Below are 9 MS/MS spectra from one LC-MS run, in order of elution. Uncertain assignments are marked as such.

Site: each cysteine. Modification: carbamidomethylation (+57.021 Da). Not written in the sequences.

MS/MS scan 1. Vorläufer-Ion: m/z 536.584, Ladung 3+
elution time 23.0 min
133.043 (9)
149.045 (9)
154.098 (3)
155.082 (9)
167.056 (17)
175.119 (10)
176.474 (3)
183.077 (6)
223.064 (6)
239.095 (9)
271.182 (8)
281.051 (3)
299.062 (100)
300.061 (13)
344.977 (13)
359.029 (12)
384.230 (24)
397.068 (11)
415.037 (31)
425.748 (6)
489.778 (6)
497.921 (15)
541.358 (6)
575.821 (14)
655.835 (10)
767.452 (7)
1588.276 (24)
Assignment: QACTAQT[Phospho]PEPLRR
ID confidence: confident, 99%
Next best: nothing close
Calculated mass: 1606.7287 Da; Bond coverage: 3 of 12; Taxon: Homo sapiens; Order not fixed by the main ion series: Q1-T7, P8-E9, P10-R12
Interpreted peaks:
y1 +R: 175.119
y4 +PLR: 541.358
y4 2+: 271.182
y6 +PE: 767.452
y6 2+: 384.230
y7-H3PO4 2+: 425.748
y8-H3PO4 2+: 489.778
y10-H3PO4 2+: 575.821
y11-H3PO4 2+: 655.835
b2-NH3: 183.077
imm(C(cam)): 133.043

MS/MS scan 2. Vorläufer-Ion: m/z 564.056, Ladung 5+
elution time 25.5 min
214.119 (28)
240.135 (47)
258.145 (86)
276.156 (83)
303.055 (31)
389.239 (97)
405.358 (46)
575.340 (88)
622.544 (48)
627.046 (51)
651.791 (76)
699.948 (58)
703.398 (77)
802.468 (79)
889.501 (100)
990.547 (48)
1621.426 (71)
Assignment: NVGERS[Phospho]PDQSEHTDGHTSVQSVIEK
ID confidence: leaning, 75%
Next best: NVGERSPDQS[Phospho]EHTDGHTSVQSVIEK (doubtful, 10%)
These differ only in where the modification sits.
Taxon: Homo sapiens
Interpreted peaks (top candidate):
y2 +EK: 276.156
y3 +I: 389.239
y5 +SV: 575.340
y6 +Q: 703.398
y7 +V: 802.468
y8 +S: 889.501
y9 +T: 990.547
b2 +NV: 214.119
y2-H2O: 258.145

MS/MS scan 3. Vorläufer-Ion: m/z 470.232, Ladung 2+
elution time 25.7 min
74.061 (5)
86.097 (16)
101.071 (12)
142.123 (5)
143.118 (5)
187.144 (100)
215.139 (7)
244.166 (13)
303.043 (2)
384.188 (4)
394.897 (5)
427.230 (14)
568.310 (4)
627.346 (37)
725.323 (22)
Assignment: TISINS[Phospho]PK
ID confidence: fairly confident, 85%
Next best: nothing close
Calculated mass: 938.4474 Da; Bond coverage: 2 of 7; Taxon: Homo sapiens; Order not fixed by the main ion series: T1-I2, S3-S6, P7-K8
Interpreted peaks:
y2 +PK: 244.166
y6: 725.323
b2 +TI: 215.139
y4-H3PO4: 427.230
y6-H3PO4: 627.346
a1: 74.061
a2: 187.144
imm(L/I): 86.097

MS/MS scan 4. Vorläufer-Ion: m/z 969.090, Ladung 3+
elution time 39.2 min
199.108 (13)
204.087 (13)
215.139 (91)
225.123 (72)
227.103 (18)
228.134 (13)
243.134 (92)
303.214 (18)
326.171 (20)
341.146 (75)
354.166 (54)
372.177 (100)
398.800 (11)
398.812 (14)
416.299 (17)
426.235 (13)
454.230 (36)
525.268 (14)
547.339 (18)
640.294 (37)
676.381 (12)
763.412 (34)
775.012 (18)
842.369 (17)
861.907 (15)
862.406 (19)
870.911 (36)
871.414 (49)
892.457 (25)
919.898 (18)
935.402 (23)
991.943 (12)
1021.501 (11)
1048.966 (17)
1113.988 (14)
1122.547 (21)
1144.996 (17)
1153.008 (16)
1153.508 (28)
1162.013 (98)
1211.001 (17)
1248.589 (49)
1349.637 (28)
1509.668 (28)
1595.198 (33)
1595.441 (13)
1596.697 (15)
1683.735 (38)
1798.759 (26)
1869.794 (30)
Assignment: ELELPENIADSSCTGS[Phospho]TEESEMLKR
ID confidence: fairly confident, 95%
Next best: nothing close
Calculated mass: 2904.2406 Da; Bond coverage: 11 of 24; Taxon: Homo sapiens; Order not fixed by the main ion series: E1-L2, P5-S16, K24-R25
Interpreted peaks:
y2 +KR: 303.214
y3 +L: 416.299
y4 +M: 547.339
y5 +E: 676.381
y6 +S: 763.412
y7 +E: 892.457
y8 +E: 1021.501
y9 +T: 1122.547
y21 2+: 1211.001
b2 +EL: 243.134
b3 +E: 372.177
y11-H3PO4: 1248.589
y12-H3PO4: 1349.637
y13-H3PO4: 1509.668
y14-H3PO4: 1596.697
y15-H3PO4: 1683.735
y15-H3PO4 2+: 842.369
y16-H3PO4: 1798.759
y17-H3PO4: 1869.794
y17-H3PO4 2+: 935.402
y18-H3PO4 2+: 991.943
y19-H3PO4 2+: 1048.966
y21-H3PO4 2+: 1162.013
b2-H2O: 225.123
b3-H2O: 354.166
a2: 215.139
PE-CO internal: 199.108
PE internal: 227.103
NI internal: 228.134
PEN internal: 341.146
LPEN internal: 454.230
PENIA internal: 525.268
PENIAD internal: 640.294

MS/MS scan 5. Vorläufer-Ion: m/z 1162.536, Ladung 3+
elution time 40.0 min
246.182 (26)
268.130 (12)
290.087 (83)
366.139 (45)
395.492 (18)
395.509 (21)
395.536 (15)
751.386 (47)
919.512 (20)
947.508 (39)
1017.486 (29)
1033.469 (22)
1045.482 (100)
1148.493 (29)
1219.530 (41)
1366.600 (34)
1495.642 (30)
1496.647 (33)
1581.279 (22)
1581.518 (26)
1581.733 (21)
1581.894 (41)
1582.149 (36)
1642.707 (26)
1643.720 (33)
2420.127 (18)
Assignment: APQAGSRT[Phospho]PVPSTVQANTFEFADAEEDDEVKV
ID confidence: tentative, 55%
Next best: APQAGS[Phospho]RTPVPSTVQANTFEFADAEEDDEVKV (doubtful, 35%)
These differ only in where the modification sits.
Taxon: Homo sapiens
Interpreted peaks (top candidate):
y2 +KV: 246.182
y9: 1033.469
y10 +D: 1148.493
y11 +A: 1219.530
y12 +F: 1366.600
y13 +E: 1495.642
y14 +F: 1642.707
b10: 1045.482
b8-H3PO4: 751.386
b10-H3PO4: 947.508
a10: 1017.486
y13 isotope: 1496.647
y14 isotope: 1643.720

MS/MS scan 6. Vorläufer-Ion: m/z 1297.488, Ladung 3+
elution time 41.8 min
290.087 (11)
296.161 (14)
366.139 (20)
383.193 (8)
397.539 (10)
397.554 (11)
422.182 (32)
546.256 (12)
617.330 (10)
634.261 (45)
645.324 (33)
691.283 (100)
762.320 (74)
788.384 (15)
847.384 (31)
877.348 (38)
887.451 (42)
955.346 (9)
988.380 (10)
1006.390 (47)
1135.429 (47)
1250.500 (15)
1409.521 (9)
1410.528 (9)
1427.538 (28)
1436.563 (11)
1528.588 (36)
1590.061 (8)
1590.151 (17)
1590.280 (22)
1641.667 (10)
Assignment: IEPPTSYVSDGCADGEES[Phospho]DCLTEYEEDAGPDCSR
ID confidence: leaning, 70%
Next best: IEPPTSYVS[Phospho]DGCADGEESDCLTEYEEDAGPDCSR (doubtful, 20%)
These differ only in where the modification sits.
Taxon: Homo sapiens
Interpreted peaks (top candidate):
y3 +CSR: 422.182
y5 +PD: 634.261
y6 +G: 691.283
y7 +A: 762.320
y8 +D: 877.348
y9 +E: 1006.390
y10 +E: 1135.429
y12 +EY: 1427.538
y13 +T: 1528.588
y14 +L: 1641.667
b7: 788.384
b8 +V: 887.451
y9-H2O: 988.380
y12-H2O: 1409.521
PPT internal: 296.161
PPTS internal: 383.193
PPTSY internal: 546.256
PPTSYV internal: 645.324
y12-H2O isotope: 1410.528

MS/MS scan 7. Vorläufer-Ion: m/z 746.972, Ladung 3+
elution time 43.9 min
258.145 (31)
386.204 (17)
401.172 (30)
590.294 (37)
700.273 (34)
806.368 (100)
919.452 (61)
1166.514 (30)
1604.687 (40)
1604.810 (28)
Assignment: SNSCSSIS[Phospho]VASCISEWEQK
ID confidence: doubtful, 20%
Next best: SNSCSS[Phospho]ISVASCISEWEQK (doubtful, 10%); SNSCS[Phospho]SISVASCISEWEQK (doubtful, 10%); SNS[Phospho]CSSISVASCISEWEQK (doubtful, 10%)
These differ only in where the modification sits.
Interpreted peaks (top candidate):
y4: 590.294
y6 +SE: 806.368
y7 +I: 919.452
y9 +SC: 1166.514
y2-NH3: 258.145
y3-H2O: 386.204

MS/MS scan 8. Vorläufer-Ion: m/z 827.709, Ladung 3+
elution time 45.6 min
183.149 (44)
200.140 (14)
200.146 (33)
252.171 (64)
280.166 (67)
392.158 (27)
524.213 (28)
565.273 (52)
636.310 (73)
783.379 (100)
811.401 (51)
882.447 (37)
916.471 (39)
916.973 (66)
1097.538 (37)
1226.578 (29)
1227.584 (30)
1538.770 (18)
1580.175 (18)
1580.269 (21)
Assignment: SSS[Phospho]PIPLT[Phospho]PSKEGSAVFAGFEGR
ID confidence: tentative, 50%
Next best: SS[Phospho]SPIPLT[Phospho]PSKEGSAVFAGFEGR (doubtful, 15%); S[Phospho]SSPIPLT[Phospho]PSKEGSAVFAGFEGR (doubtful, 10%); SSS[Phospho]PIPLTPS[Phospho]KEGSAVFAGFEGR (doubtful, 10%)
These differ only in where the modification sits.
Taxon: Homo sapiens
Interpreted peaks (top candidate):
y5: 565.273
y6 +A: 636.310
y7 +F: 783.379
y8 +V: 882.447
y11 +GSA: 1097.538
y12 +E: 1226.578
y15 +PSK: 1538.770
y16-H3PO4 2+: 811.401
y18-H3PO4 2+: 916.471
PLT[Phospho] internal: 392.158
y18-H3PO4 2+ isotope: 916.973
y12 isotope: 1227.584

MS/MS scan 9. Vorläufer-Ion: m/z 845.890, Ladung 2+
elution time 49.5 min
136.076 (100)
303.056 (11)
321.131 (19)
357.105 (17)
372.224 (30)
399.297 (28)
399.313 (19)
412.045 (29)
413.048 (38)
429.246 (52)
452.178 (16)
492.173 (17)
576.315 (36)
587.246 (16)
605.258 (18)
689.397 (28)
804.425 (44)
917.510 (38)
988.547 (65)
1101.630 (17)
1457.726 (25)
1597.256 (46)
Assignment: YS[Phospho]DGSIALDIFGPQK
ID confidence: leaning, 65%
Next best: YSDGS[Phospho]IALDIFGPQK (doubtful, 30%)
These differ only in where the modification sits.
Taxon: Homo sapiens
Interpreted peaks (top candidate):
y3 +PQK: 372.224
y4 +G: 429.246
y5 +F: 576.315
y6 +I: 689.397
y7 +D: 804.425
y8 +L: 917.510
y9 +A: 988.547
y10 +I: 1101.630
b5-H3PO4: 492.173
b6-H3PO4: 605.258
imm(Y): 136.076

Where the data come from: The biological material was derived from Homo sapiens. Proteins were proteolysed with trypsin. Recorded with HCD fragmentation (instrument: Q Exactive HF).